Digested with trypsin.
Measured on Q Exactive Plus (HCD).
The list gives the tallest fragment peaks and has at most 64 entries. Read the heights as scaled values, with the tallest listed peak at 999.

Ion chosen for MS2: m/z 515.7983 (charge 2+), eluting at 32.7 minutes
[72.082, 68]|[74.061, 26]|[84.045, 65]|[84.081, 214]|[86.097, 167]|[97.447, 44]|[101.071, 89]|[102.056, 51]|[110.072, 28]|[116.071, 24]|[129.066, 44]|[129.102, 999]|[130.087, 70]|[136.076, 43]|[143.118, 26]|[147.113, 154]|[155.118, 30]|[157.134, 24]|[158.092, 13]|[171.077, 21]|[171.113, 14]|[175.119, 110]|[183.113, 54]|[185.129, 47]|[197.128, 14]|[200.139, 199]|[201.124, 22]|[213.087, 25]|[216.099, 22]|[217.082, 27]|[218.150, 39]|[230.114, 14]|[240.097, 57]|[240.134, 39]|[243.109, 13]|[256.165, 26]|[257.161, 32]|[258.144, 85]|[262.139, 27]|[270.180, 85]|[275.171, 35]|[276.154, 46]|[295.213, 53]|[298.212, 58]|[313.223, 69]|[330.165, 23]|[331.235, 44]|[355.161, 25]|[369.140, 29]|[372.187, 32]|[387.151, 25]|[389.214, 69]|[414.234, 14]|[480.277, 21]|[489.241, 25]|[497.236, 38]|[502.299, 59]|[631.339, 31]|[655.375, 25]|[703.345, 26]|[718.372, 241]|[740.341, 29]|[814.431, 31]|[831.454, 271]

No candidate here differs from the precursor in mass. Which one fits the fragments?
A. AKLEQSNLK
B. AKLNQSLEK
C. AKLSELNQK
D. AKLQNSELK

Best fit: C
b and y ions that find a matching peak: 6 for A, 7 for B, 10 for C and 6 for D.

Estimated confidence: 99%
Matched peaks:
| m/z | ion |
|---|---|
| 147.113 | y_1 |
| 275.171 | y_2 |
| 389.214 | y_3 |
| 502.299 | y_4 |
| 631.339 | y_5 |
| 718.372 | y_6 |
| 831.454 | y_7 |
| 480.277 | y_8^2 |
| 200.139 | b_2 |
| 313.223 | b_3 |
| 129.102 | y_1-18 |
| 130.087 | y_1-17 |
| 257.161 | y_2-18 |
| 258.144 | y_2-17 |
| 372.187 | y_3-17 |
| 814.431 | y_7-17 |
| 183.113 | b_2-17 |
| 295.213 | b_3-18 |
| 330.165 | internal LSE |
| 84.045 | E-18 immonium |
| 84.081 | K-17 immonium |
| 86.097 | L/I immonium |
| 101.071 | Q immonium |
| 102.056 | E immonium |